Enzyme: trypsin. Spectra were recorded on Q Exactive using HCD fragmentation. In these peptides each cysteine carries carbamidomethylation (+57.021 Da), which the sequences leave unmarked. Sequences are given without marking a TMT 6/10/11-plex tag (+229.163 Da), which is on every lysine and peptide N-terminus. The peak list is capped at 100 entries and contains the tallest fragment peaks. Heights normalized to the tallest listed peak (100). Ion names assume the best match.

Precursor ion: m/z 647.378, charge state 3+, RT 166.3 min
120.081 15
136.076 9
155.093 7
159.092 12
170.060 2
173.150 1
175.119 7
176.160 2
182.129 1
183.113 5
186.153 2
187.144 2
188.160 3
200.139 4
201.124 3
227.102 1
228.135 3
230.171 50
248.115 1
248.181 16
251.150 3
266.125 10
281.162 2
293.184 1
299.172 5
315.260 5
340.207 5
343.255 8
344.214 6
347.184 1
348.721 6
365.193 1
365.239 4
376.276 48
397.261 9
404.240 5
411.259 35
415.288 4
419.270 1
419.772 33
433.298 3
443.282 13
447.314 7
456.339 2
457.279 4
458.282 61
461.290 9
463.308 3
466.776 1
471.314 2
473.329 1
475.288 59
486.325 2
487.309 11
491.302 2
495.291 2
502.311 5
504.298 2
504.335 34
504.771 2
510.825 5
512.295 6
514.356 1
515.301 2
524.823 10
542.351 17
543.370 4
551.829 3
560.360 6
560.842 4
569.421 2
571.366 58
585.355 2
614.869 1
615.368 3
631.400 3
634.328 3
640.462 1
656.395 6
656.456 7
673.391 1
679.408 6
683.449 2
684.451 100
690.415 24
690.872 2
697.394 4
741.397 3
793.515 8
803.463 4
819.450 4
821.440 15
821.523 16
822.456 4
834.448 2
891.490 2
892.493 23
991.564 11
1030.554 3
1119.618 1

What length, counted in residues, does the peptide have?
12 residues.

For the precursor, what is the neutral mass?
The m/z less the proton mass (1.00728), all multiplied by 3, is 1939.112 Da.

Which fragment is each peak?
m/z 376.276: y_1
m/z 504.335: y_2
m/z 690.415: y_3
m/z 892.493: y_5
m/z 991.564: y_6
m/z 1119.618: y_7
m/z 343.255: b_1
m/z 458.282: b_2
m/z 571.366: b_3
m/z 684.451: b_4
m/z 411.259: b_5²⁺
m/z 475.288: b_6²⁺
m/z 524.823: b_7²⁺
m/z 486.325: y_2-H2O
m/z 487.309: y_2-NH3
m/z 673.391: y_3-NH3
m/z 466.776: b_6-NH3²⁺
m/z 551.829: b_8-NH3²⁺
m/z 315.260: a_1
m/z 543.370: a_3
m/z 656.456: a_4
m/z 200.139: internal-QV-CO
m/z 228.135: internal-QV
m/z 251.150: internal-LH
m/z 266.125: internal-HQ
m/z 299.172: internal-QVA
m/z 365.193: internal-HQV
m/z 159.092: imm. W
m/z 230.171: intact tag

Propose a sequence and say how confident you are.
LDILHQVAMWQK 0.99